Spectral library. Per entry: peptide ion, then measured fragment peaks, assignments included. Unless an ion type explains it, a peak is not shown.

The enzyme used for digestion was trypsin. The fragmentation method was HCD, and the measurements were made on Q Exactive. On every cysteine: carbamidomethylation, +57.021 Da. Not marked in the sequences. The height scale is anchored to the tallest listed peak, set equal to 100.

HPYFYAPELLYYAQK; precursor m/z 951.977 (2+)
120.081 / 4 [immonium F]
129.102 / 18 [y1-H2O]
130.086 / 10 [y1-NH3]
136.076 / 67 [immonium Y]
147.113 / 14 [y1]
199.108 / 4 [int PE-CO]
200.103 / 8 [int AQ]
227.103 / 19 [int PE]
233.129 / 26 [int PY-CO]
235.119 / 100 [b2]
257.161 / 16 [y2-H2O]
258.145 / 28 [y2-NH3]
261.123 / 28 [int PY]
275.171 / 10 [y2]
277.155 / 5 [int LY]
283.144 / 9 [int YF-CO]
299.139 / 10 [int YY-CO]
311.139 / 9 [int YF]
327.134 / 9 [int YY]
340.187 / 25 [int PEL]
346.208 / 20 [y3]
363.167 / 4 [int YAQ]
380.171 / 70 [b3-H2O]
408.192 / 16 [int PYF]
411.224 / 4 [int APEL]
453.271 / 11 [int PELL]
474.199 / 4 [int YFY]
509.272 / 18 [y4]
527.240 / 4 [b4-H2O]
545.246 / 4 [b4]
616.336 / 7 [int PELLY]
672.335 / 11 [y5]
690.303 / 5 [b5-H2O]
761.340 / 12 [b6-H2O]
779.352 / 10 [b6]
785.418 / 4 [y6]
987.436 / 15 [b8-H2O]
1005.447 / 10 [b8]
1100.520 / 15 [b9-H2O]
1118.532 / 9 [b9]
1124.599 / 8 [y9]
1213.606 / 12 [b10-H2O]
1231.616 / 5 [b10]
1376.670 / 6 [b11-H2O]
P(correct): 99%